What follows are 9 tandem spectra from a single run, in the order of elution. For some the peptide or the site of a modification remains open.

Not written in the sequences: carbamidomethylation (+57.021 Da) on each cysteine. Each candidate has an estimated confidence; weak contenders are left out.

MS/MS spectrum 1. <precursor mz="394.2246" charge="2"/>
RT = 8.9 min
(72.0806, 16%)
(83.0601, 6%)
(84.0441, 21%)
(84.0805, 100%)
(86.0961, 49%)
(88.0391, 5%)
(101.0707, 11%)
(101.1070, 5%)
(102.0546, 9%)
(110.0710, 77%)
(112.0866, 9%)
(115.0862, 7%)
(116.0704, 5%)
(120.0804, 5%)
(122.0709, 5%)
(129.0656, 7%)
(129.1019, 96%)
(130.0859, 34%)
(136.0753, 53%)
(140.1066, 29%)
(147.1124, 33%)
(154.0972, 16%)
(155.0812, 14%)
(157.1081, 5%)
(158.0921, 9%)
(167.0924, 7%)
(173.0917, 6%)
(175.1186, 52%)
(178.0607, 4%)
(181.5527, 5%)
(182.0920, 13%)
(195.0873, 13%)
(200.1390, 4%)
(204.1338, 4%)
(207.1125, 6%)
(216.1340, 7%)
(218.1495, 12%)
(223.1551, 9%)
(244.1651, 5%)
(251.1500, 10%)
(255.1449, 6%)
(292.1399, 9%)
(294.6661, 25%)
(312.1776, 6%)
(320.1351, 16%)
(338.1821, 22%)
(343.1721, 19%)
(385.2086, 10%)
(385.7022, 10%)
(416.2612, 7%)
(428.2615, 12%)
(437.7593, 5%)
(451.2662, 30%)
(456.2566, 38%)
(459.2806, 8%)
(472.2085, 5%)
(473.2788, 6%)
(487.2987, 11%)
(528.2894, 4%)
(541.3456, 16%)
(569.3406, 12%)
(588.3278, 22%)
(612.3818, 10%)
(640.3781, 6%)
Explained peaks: 175.1186 -> y1 | 182.0920 -> b3-H2O | 101.0707 -> a2 | 487.2987 -> y4 | 112.0866 -> imm(R-NH3) | 158.0921 -> y1-NH3 | 416.2612 -> y3 | 129.0656 -> b2 | 157.1081 -> y1-H2O
Best candidate: AGATAGK(prop)R [0.40]

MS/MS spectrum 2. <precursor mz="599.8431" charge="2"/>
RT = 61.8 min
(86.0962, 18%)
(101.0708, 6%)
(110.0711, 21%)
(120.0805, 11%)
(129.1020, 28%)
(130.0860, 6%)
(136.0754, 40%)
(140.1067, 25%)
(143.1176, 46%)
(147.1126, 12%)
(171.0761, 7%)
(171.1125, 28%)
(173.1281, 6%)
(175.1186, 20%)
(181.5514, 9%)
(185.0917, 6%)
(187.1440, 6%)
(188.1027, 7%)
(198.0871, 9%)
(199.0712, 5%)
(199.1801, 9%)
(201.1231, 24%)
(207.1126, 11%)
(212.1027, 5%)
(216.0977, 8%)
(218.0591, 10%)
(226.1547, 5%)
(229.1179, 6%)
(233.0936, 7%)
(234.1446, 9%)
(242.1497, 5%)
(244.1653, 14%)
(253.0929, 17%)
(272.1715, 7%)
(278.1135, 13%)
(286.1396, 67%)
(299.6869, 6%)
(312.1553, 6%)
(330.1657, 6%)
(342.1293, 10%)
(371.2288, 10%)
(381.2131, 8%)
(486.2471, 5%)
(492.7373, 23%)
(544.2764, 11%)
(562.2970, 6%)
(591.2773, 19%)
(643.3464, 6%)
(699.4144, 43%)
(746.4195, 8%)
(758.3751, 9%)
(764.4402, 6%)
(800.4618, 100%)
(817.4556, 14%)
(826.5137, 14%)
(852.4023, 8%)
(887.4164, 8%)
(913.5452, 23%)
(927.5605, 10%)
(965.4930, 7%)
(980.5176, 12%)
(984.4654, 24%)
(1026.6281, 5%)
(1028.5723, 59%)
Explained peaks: 800.4618 -> y7 | 286.1396 -> b3 | 1028.5723 -> y9 | 143.1176 -> a2 | 699.4144 -> y6 | 171.1125 -> b2 | 201.1231 -> int DI-CO | 913.5452 -> y8 | 175.1186 -> y1 | 86.0962 -> imm(L/I) | 381.2131 -> b4-H2O | 299.6869 -> y5++ | 229.1179 -> int DI | 312.1553 -> int DIT-H2O | 330.1657 -> int DIT
Best candidate: AVDITTPK(prop)AAR [0.90]

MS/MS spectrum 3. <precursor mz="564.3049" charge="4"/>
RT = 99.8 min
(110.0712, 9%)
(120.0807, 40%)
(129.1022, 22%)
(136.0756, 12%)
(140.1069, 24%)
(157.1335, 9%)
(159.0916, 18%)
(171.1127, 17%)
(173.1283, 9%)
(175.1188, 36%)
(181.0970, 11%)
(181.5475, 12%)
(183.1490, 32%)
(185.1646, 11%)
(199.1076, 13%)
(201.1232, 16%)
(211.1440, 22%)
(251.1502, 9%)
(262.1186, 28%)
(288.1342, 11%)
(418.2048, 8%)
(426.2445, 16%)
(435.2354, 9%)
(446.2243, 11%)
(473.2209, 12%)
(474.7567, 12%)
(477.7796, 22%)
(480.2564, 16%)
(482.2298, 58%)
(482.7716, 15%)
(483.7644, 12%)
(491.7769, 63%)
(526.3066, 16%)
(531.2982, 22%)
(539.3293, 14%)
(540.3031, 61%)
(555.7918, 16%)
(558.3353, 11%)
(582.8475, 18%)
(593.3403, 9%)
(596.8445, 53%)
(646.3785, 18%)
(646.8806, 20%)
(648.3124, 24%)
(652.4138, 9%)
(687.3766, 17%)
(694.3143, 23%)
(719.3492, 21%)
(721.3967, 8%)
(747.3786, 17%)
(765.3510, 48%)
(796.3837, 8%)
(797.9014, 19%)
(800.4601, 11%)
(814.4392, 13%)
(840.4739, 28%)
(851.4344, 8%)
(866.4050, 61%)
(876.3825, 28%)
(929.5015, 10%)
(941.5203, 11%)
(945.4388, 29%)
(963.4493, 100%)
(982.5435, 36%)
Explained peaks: 963.4493 -> y8 | 491.7769 -> b9++ | 540.3031 -> b10++ | 866.4050 -> y7 | 482.2298 -> y8++ | 596.8445 -> b11++ | 765.3510 -> y6 | 120.0807 -> imm(F) | 175.1188 -> y1 | 982.5435 -> b9 | 183.1490 -> int IP-CO | 945.4388 -> y8-H2O | 694.3143 -> y5 | 211.1440 -> int IP | 531.2982 -> b10-H2O++ | 646.8806 -> b12++ iso1 | 646.3785 -> b12++ | 171.1127 -> int PT-CO | 482.7716 -> b9-H2O++ | 199.1076 -> int PT | 473.2209 -> y8-H2O++ | 181.0970 -> int PT-H2O | 110.0712 -> imm(H) | 435.2354 -> b8++ | 418.2048 -> y3
Best candidate: KFGK(prop)HGGTIPIVPTAEFQDR [0.70]; alternatively K(prop)FGKHGGTIPIVPTAEFQDR [0.15]

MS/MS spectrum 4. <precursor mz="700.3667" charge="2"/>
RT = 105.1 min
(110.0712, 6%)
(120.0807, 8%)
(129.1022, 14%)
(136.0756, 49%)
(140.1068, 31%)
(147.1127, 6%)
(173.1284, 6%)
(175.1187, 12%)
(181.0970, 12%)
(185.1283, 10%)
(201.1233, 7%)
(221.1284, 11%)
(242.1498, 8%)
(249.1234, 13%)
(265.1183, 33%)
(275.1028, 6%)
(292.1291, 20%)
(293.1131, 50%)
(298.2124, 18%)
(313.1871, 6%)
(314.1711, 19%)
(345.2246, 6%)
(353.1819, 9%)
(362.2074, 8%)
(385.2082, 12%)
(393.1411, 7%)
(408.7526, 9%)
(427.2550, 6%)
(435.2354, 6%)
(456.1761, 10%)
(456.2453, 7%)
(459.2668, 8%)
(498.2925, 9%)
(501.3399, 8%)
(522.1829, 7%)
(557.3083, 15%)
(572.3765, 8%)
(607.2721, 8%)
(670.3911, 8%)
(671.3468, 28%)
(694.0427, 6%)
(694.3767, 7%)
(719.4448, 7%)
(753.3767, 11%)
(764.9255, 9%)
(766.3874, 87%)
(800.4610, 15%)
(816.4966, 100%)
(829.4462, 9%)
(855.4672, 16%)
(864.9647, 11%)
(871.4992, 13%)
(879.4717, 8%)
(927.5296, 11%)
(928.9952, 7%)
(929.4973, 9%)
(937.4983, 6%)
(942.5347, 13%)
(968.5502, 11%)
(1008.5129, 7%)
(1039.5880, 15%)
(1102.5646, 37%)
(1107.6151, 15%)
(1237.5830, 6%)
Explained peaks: 816.4966 -> y7 | 293.1131 -> b2 | 136.0756 -> imm(Y) | 265.1183 -> a2 | 1107.6151 -> y9 | 557.3083 -> int PFAGK(prop) | 129.1022 -> y1-H2O | 927.5296 -> y8-NH3 | 456.1761 -> b3 | 408.7526 -> y7++ | 501.3399 -> y4 | 670.3911 -> int PFAGK(prop)I | 572.3765 -> y5 | 120.0807 -> imm(F) | 719.4448 -> y6 | 275.1028 -> b2-H2O | 147.1127 -> y1 | 313.1871 -> int AGK(prop)
Best candidate: YEYQPFAGK(prop)IK [0.85]

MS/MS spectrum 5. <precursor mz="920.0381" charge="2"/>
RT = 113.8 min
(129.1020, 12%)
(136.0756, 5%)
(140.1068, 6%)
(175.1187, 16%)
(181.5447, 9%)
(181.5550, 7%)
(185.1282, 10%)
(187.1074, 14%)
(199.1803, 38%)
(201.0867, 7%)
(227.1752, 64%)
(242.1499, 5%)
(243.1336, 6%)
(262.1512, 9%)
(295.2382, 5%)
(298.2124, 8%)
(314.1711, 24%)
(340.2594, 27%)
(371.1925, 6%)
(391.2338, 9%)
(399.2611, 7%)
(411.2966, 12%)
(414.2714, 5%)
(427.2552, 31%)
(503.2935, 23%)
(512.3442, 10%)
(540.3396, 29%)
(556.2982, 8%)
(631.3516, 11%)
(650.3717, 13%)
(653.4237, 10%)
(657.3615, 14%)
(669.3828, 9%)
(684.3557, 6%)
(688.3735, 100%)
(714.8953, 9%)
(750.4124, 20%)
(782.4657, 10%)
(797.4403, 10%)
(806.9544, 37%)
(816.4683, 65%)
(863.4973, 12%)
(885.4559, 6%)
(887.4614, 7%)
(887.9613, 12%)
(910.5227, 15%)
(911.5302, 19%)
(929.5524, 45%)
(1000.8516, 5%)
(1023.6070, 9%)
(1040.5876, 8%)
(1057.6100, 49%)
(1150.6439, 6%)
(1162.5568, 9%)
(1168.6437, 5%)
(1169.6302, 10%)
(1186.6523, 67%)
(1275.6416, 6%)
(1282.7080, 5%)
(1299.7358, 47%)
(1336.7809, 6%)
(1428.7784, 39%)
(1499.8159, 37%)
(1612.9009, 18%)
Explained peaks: 688.3735 -> y6 | 1186.6523 -> y10 | 816.4683 -> y7 | 227.1752 -> b2 | 1057.6100 -> y9 | 1299.7358 -> y11 | 929.5524 -> y8 | 1428.7784 -> y12 | 199.1803 -> a2 | 1499.8159 -> y13 | 806.9544 -> y14++ | 427.2552 -> int LLAE | 540.3396 -> b5 | 340.2594 -> b3 | 314.1711 -> int LAE | 503.2935 -> y4 | 750.4124 -> y13++ | 911.5302 -> prec-NH3++ | 1612.9009 -> y14 | 175.1187 -> y1 | 910.5227 -> b8 | 650.3717 -> y11++ | 863.4973 -> y15++ | 411.2966 -> b4 | 631.3516 -> y5 | 653.4237 -> b6 | 185.1282 -> int LA | 512.3442 -> a5 | 1169.6302 -> y10-NH3 | 782.4657 -> b7 | 1023.6070 -> b9 | 262.1512 -> y2 | 714.8953 -> y12++ | 1040.5876 -> y9-NH3 | 298.2124 -> int LLA | 201.0867 -> int AE | 371.1925 -> int LEQ | 243.1336 -> int EL | 1336.7809 -> b12 | 1168.6437 -> y10-H2O | 1282.7080 -> y11-NH3 | 242.1499 -> int QL
Best candidate: ILLAELEQLKGQGK(prop)SR [0.90]

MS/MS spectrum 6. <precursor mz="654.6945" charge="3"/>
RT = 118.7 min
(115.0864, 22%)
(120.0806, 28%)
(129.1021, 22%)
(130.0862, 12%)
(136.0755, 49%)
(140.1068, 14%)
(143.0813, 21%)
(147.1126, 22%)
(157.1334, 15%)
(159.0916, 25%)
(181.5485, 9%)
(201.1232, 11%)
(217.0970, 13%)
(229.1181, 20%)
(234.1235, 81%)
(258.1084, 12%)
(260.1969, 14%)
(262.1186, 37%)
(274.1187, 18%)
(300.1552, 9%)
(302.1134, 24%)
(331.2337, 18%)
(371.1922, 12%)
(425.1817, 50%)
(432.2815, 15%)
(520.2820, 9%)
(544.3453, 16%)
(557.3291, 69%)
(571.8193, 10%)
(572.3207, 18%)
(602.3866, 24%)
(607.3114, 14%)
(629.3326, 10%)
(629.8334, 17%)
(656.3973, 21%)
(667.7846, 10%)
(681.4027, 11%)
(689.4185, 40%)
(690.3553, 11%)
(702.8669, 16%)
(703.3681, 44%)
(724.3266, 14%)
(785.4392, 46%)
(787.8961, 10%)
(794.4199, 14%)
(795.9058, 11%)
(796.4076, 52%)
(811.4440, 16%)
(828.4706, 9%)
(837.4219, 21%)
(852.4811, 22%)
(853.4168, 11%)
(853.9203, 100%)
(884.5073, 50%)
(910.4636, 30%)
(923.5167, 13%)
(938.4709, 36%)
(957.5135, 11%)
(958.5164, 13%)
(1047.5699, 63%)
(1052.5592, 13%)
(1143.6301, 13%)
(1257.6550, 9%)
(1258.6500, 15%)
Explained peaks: 136.0755 -> imm(Y) | 689.4185 -> y6 | 602.3866 -> y5 | 129.1021 -> y1-H2O | 147.1126 -> y1 | 852.4811 -> y7 | 331.2337 -> y2 | 811.4440 -> b7 | 432.2815 -> y3 | 794.4199 -> b7-NH3 | 1052.5592 -> y9 | 923.5167 -> y8 | 130.0862 -> y1-NH3 | 520.2820 -> b9++
Best candidate: QLYHLGVVEAYSGLTK(prop)K [0.90]

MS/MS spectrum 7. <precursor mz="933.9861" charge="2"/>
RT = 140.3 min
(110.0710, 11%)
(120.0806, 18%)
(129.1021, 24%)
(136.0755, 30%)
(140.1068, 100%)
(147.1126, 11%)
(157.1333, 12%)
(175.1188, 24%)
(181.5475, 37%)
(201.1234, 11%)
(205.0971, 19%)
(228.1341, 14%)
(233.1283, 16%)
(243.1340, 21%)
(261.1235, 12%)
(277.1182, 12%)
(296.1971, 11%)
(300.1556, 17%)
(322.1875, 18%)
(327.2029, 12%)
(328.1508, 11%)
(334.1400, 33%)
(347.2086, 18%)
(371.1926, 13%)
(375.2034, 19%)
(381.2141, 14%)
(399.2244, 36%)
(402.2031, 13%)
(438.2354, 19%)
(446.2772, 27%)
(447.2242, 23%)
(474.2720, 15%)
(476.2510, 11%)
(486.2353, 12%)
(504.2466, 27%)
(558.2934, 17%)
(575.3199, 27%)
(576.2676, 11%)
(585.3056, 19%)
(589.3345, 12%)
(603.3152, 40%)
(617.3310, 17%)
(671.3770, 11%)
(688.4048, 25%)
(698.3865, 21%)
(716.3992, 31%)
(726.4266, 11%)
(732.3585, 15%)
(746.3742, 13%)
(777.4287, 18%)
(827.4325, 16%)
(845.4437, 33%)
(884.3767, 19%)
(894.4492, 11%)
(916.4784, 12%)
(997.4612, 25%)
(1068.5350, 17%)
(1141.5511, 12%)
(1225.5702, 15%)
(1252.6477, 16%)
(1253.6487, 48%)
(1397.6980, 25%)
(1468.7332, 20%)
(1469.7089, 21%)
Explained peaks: 1253.6487 -> y10 iso1 | 399.2244 -> b3 | 136.0755 -> imm(Y) | 129.1021 -> y1-H2O | 1252.6477 -> y10 | 381.2141 -> b3-H2O | 147.1126 -> y1
Best candidate: VDK(prop)AGSPTLLNCLMYK at M+1 [0.30]

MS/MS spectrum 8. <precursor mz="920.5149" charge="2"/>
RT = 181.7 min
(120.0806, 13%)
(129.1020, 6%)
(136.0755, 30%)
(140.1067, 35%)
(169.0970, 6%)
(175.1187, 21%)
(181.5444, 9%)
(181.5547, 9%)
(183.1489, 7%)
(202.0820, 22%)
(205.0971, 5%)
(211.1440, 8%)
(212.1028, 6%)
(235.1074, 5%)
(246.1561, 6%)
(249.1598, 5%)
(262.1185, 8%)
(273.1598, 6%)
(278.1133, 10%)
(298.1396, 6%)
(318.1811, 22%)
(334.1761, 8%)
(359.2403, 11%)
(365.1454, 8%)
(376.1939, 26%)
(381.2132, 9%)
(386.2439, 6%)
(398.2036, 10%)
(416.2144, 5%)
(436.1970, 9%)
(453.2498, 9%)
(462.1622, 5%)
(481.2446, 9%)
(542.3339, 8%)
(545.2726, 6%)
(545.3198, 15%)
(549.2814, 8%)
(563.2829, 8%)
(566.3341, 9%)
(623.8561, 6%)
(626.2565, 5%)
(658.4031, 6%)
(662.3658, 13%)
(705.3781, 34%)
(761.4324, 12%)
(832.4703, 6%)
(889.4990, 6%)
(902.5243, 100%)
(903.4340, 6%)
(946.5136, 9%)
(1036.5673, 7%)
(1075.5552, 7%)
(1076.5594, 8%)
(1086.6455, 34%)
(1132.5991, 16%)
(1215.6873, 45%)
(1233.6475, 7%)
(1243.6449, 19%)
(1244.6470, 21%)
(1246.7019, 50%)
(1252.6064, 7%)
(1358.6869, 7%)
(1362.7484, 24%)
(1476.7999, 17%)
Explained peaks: 1246.7019 -> y11 | 1215.6873 -> b10-NH3 | 705.3781 -> y7 | 136.0755 -> imm(Y) | 318.1811 -> b3 | 120.0806 -> imm(F) | 453.2498 -> a4 | 481.2446 -> b4 | 334.1761 -> int GLY | 542.3339 -> int PLFK(prop) | 1036.5673 -> y9 | 129.1020 -> y1-H2O | 889.4990 -> y8 | 623.8561 -> y11++ | 205.0971 -> b2
Best candidate: FGLYLPLFK(prop)PSVSTSK [0.40]

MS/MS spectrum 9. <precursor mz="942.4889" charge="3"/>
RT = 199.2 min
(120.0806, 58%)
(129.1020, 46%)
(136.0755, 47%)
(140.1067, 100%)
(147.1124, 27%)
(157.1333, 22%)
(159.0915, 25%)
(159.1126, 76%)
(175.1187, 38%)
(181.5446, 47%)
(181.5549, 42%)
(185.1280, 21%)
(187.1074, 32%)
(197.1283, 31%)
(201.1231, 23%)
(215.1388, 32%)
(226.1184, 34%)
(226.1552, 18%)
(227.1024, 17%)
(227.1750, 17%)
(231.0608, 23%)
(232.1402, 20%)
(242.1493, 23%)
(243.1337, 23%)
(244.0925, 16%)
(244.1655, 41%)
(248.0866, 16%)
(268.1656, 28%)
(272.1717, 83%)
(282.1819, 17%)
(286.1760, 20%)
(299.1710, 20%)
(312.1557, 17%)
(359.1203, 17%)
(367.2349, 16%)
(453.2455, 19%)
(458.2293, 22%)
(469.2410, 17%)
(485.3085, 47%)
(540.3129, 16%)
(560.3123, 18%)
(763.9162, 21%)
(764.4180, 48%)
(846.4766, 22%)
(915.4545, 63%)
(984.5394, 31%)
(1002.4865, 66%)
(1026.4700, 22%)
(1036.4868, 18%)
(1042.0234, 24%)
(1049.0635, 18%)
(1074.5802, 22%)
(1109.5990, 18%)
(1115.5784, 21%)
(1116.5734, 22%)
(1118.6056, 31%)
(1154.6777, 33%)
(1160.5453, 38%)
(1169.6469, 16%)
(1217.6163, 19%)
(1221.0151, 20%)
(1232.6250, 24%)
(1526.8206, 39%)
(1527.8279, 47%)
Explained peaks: 764.4180 -> y16++ iso1 | 1527.8279 -> y16 iso1 | 129.1020 -> y1-H2O | 1526.8206 -> y16 | 147.1124 -> y1 | 1074.5802 -> y10 | 846.4766 -> y8 | 763.9162 -> y16++ | 540.3129 -> b5
Best candidate: AVK(prop)NAIDDGCVVPGAGAVEVAMAEALIK at M+1 [0.40]

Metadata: The study's record names Escherichia coli and Homo sapiens. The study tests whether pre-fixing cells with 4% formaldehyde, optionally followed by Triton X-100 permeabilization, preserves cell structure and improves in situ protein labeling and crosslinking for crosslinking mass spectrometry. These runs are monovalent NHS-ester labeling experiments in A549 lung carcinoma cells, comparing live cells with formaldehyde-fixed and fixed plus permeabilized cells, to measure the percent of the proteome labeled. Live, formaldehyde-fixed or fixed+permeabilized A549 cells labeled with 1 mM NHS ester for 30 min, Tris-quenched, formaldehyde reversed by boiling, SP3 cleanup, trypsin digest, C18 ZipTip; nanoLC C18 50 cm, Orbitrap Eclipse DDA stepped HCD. Digestion was done with trypsin. Note that the data were acquired on Orbitrap Eclipse with HCD fragmentation.